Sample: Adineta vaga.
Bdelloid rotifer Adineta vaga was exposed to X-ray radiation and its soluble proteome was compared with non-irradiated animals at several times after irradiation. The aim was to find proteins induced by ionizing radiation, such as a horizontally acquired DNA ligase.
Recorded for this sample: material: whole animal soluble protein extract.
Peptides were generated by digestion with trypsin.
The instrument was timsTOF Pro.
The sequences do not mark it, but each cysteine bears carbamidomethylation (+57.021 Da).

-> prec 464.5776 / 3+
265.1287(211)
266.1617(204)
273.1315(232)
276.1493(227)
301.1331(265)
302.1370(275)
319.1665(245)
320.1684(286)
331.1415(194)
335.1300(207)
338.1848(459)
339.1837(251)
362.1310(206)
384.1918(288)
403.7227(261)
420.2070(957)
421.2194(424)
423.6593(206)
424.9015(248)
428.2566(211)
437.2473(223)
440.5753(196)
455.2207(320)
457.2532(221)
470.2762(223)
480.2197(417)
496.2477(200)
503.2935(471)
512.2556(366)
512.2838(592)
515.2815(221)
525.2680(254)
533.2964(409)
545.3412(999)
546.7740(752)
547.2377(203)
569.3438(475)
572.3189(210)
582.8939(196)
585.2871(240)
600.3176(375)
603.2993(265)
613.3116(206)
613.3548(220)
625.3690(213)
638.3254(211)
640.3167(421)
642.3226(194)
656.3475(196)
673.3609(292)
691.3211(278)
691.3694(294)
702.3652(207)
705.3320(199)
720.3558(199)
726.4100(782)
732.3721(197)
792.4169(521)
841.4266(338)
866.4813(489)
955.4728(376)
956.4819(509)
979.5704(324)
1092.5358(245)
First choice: VTVHYTGTLTN[+0.9840]GK
Certainty: 90%
Modified residues: deamidation on N11
Formula: C61H98N16O21
Error: +1.2 ppm
Bonds covered: 7 of 12
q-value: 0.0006
Neutral mass: 1390.711 Da
Order not shown by the fragments: V1-V3, G7-T8, N11-K13
Fragment ions: y4 (420.2070), y10 2+ (546.7740), y8 (792.4169), internal TVH (338.1848), b8-H2O 2+ (421.2194), y5 (533.2964), y9 (955.4728), b5 (600.3176), b8-H2O (841.4266), y7 (691.3694), y7-H2O (673.3609), y3-NH3 (302.1370), y3 (319.1665), y10 (1092.5358), b4 (437.2473), y5-H2O (515.2815), y12-NH3 2+ (638.3254), a5 (572.3189)